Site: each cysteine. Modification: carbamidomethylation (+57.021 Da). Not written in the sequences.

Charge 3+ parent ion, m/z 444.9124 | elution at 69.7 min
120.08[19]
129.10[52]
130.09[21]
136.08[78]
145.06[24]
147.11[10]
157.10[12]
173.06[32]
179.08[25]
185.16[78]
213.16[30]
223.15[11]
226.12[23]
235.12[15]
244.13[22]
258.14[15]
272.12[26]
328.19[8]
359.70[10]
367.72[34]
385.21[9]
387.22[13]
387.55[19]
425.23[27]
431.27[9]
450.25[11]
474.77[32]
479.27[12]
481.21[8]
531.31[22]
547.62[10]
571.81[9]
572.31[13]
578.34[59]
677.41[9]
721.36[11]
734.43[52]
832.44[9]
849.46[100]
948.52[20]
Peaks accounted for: 147.11 (y1 +K); 431.27 (y3 +QR); 578.34 (y4 +F); 677.41 (y5 +V); 734.43 (y6 +G); 367.72 (y6++); 849.46 (y7 +D); 425.23 (y7++); 948.52 (y8 +V); 474.77 (y8++); 531.31 (y9++ +L); 173.06 (b2 +N(+0.98)G); 272.12 (b3 +V); 385.21 (b4 +L); 129.10 (y1-H2O); 130.09 (y1-NH3); 832.44 (y7-NH3); 145.06 (a2); 244.13 (a3); 157.10 (internal GV); 185.16 (internal VL-CO); 213.16 (internal VL); 328.19 (internal LVD); 120.08 (imm F)
Matches:
1) N(+0.98)GVLVDGVFQRK	98%
Precursor mass error: -3.3 ppm
Intensity explained: 72%
Backbone bonds with an ion: 9 of 11
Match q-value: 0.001
Protein match: Forkhead box protein K1 (LOC113508737, A0A7E5X527)
Observed mass: 1331.715 Da

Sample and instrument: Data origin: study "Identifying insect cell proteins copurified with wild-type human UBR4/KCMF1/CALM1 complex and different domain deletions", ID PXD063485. Species of origin: Trichoplusia ni. Recorded for this sample: strain: High Five cells; material: purified recombinant human UBR4/KCMF1/CALM1 complex with copurified insect proteins; extract: HisTrap affinity and size-exclusion purification. Digestion of the proteins employed trypsin. Acquisition: HCD on Orbitrap Exploris 480.